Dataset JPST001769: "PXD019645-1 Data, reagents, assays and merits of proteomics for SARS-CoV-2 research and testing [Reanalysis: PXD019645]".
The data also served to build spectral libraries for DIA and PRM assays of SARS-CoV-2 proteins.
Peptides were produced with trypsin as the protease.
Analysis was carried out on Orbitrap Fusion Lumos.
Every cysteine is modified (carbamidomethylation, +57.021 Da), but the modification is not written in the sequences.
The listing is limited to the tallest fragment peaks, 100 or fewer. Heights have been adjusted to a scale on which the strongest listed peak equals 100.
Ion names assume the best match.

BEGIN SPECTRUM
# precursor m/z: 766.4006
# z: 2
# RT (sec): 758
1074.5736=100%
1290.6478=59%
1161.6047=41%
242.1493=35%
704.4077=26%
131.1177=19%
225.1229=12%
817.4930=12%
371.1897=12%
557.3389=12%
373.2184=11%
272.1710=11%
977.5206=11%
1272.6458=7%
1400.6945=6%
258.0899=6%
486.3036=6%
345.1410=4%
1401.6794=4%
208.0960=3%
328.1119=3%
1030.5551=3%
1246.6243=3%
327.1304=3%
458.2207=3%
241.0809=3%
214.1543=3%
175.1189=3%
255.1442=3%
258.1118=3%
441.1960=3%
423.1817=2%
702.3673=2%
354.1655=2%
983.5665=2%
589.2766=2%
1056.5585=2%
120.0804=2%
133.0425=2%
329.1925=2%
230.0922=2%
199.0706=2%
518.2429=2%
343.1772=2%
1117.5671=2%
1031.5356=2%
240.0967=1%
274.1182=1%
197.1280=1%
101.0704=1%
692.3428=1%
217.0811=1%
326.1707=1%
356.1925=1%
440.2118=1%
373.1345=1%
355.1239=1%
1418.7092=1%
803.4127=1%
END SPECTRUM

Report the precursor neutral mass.
With 1.00728 as the proton mass, (m/z − 1.00728) × 2 = 1530.787 Da.

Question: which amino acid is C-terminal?
The residue is arginine (R).

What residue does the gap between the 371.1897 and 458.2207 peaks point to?
Gap: 87.0310 | Match: serine (S) | Residue mass: 87.0320

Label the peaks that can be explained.
imm. Q = 101.0704, imm. F = 120.0804, imm. C(cam) = 133.0425, y1 = 175.1189, int(ES-H2O) = 199.0706, a2 = 214.1543, int(ES) = 217.0811, b2-NH3 = 225.1229, b2 = 242.1493, y2-NH3 = 255.1442, int(PC) = 258.0899, y2 = 272.1710, int(QES-H2O) = 327.1304, int(QES) = 345.1410, b3-NH3 = 354.1655, y3-NH3 = 356.1925, b3 = 371.1897, y3 = 373.2184, b4-H2O = 440.2118, b4-NH3 = 441.1960, b4 = 458.2207, y4 = 486.3036, int(PCIF) = 518.2429, y5 = 557.3389, int(PCIFA) = 589.2766, int(PCIFAL) = 702.3673, y6 = 704.4077, y7 = 817.4930, y8 = 977.5206, y9-H2O = 1056.5585, y9 = 1074.5736, y10 = 1161.6047, y11-H2O = 1272.6458, y11 = 1290.6478, y12-H2O = 1400.6945, y12-NH3 = 1401.6794, y12 = 1418.7092

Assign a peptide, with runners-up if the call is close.
LQESPCIFALTPR
How sure: 0.99

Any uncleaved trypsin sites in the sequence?
Count: 0.

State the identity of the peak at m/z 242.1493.
That peak, m/z 242.1493, is b2: the first 2 residues (LQ), charge 1+.

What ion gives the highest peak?
The signal at m/z 1074.5736 corresponds to y9, namely the last 9 residues (PCIFALTPR), charge 1+.

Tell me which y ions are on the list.
y1, y2, y3, y4, y5, y6, y7, y8, y9, y10, y11 and y12.